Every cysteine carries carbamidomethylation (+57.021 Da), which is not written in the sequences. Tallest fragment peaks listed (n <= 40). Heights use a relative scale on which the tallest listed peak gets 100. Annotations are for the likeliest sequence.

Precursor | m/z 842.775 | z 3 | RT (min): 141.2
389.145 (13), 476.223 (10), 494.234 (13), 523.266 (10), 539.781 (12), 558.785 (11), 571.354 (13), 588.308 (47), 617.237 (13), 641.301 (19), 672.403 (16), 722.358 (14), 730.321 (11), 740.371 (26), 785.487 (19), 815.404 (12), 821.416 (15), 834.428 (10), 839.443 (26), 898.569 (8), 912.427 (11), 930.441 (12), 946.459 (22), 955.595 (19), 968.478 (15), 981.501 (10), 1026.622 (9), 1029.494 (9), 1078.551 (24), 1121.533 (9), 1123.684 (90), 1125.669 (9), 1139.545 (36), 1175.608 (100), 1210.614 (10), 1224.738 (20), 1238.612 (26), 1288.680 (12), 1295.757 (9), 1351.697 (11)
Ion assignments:
* 834.428 = y7
* 981.501 = y8 +F
* 1078.551 = y9 +P
* 539.781 = y9++
* 1175.608 = y10 +P
* 588.308 = y10++
* 1288.680 = y11 +I
* 494.234 = b4
* 641.301 = b5 +F
* 740.371 = b6 +V
* 839.443 = b7 +V
* 968.478 = b8 +E
* 1139.545 = b10 +NG
* 1238.612 = b11 +V
* 1351.697 = b12 +I
* 476.223 = b4-H2O
* 722.358 = b6-H2O
* 1121.533 = b10-H2O
* 1210.614 = a11
* 389.145 = internal-CDL
* 617.237 = internal-PPFCD
* 730.321 = internal-PPFCDL
Possible peptides:
1. EQVHFVVENGVIPPFCDLLSVK (99%)
Modified residues: only the fixed ones | Chemical formula: C116H180N28O33S | Monoisotopic mass: 2525.2988 Da | Intensity explained: 60% | Cleavages seen: 11 of 21 | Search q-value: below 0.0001 | Protein match: Importin subunit alpha (MEDL_68269, A0A8S3VH45) | Position in protein: 401-422 | Precursor neutral mass: 2525.303 Da

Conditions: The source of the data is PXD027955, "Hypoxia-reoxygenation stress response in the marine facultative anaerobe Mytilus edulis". Organism(s): Mytilus edulis. Conditions of this sample: material: digestive gland mitochondria; extract: phosphoprotein enrichment; treatment: hypoxia-reoxygenation (10 min anoxia, 15 min reoxygenation). Protein cleavage by trypsin. Acquisition instrument: Q Exactive.